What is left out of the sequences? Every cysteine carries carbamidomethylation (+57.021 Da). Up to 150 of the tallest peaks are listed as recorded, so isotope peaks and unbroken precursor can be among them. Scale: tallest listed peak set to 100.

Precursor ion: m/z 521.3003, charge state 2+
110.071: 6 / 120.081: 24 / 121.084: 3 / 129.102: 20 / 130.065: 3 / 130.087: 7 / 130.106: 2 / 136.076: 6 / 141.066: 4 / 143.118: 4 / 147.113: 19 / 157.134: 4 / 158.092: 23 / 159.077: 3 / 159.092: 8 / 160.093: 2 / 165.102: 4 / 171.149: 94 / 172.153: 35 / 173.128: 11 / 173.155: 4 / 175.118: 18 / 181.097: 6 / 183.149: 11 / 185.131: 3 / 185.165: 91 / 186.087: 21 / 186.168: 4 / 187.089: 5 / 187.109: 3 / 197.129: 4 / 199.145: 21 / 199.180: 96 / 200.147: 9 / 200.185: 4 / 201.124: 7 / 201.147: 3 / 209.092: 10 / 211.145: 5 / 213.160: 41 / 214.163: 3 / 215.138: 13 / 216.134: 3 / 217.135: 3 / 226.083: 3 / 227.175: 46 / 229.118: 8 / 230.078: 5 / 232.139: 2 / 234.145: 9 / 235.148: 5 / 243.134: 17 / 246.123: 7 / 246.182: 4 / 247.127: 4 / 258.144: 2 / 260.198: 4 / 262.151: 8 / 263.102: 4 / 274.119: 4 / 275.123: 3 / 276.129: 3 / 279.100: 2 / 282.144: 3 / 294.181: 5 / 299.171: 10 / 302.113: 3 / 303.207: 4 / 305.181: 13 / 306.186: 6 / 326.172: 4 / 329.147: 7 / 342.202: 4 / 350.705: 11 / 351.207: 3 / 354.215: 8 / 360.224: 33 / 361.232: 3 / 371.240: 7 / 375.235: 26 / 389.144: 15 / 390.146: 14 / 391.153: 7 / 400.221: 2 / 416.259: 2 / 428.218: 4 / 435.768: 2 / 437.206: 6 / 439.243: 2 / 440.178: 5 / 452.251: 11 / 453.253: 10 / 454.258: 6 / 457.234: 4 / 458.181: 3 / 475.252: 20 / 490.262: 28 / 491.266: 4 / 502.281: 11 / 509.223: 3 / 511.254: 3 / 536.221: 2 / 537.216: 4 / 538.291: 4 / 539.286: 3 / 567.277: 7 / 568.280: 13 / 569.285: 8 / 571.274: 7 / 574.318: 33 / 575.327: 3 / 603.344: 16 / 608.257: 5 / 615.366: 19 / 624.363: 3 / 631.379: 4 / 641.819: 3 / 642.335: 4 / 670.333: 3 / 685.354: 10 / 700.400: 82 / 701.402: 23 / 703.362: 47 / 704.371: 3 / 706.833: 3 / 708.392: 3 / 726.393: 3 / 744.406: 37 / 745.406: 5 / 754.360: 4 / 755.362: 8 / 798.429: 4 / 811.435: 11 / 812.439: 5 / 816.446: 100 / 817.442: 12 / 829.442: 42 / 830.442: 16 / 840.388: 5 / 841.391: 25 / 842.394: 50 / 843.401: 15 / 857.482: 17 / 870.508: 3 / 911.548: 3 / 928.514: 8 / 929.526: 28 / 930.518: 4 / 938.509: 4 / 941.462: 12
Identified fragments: y1-NH3 (158.092); y1 (175.118); a2 (185.165); a2 M+1 (186.168); b2 (213.160); b2 M+1 (214.163); y2 (262.151); int VEP (326.172); b3 (342.202); y6^2 (350.705); y6^2 M+1 (351.207); y3 (375.235); y4 (490.262); y4 M+1 (491.266); y5 (603.344); y6 (700.400); y6 M+1 (701.402); y7-H2O (811.435); y7-H2O M+1 (812.439); y7 (829.442); y7 M+1 (830.442); y8 (928.514)
Sequences that fit:
- LVEPIDLSR [confident]
Mods: none
Molecular formula: C46H80N12O15
Theoretical neutral mass: 1040.5866 Da
Mass error: -0.5 ppm
From protein: Type IV-pili assembly fimV-related transmembrane protein (Rmet_2470, Q1LKH9)
Taxon: Cupriavidus metallidurans
Further peaks fit a co-eluting peptide: ILLEVDGGVK (2+), giving y1 (147.113); b2 (227.175); y2 (246.182); y4 (360.224); y5 (475.252); y6 (574.318); y7 (703.362); y8 (816.446); y9 (929.526)

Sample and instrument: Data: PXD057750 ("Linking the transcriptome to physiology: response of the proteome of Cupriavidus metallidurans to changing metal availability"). Derived from Cupriavidus metallidurans CH34. Peptides were produced with trypsin as the protease. Instrument = Orbitrap Exploris 480; fragmentation = HCD.